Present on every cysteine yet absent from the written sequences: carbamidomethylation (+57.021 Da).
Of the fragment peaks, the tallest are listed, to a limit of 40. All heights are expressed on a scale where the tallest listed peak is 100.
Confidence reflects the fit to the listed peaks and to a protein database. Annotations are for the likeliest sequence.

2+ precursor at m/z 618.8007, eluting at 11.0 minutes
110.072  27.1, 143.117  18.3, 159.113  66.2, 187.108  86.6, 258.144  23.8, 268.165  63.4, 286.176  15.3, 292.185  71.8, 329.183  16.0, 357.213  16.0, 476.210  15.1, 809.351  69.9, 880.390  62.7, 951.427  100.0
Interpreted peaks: y2 292.185; y7 809.351; y8 880.390; y9 951.427; b2 187.108; b3 286.176; b4 357.213; b3-18 268.165; a2 159.113; internal SVA 258.144; internal SVAA 329.183; H immonium 110.072
Possible identities:
  VSVAAGSEEDHK(+8) (probable)
Modified residues: a heavy SILAC label on K12
Matched intensity: 95%
Bond coverage: 5 of 11
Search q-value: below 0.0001
Protein match: DNA-directed RNA polymerase I subunit RPA49 (POLR1E, Q9GZS1)
Protein's organism: Homo sapiens
Order taken from the database: V1-S2, G6-D10, H11-K12

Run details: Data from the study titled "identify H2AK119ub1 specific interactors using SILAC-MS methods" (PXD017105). Organism(s): Homo sapiens. Recorded for this sample: strain: HEK293T; material: nuclear extract pull-down; extract: mononucleosome pull-down, in-gel digest; bait: H2AK119ub1 mononucleosome and unmodified H2A mononucleosome mixed. Digestion of the proteins employed trypsin. The instrument in this experiment was Q Exactive; ions were fragmented by HCD.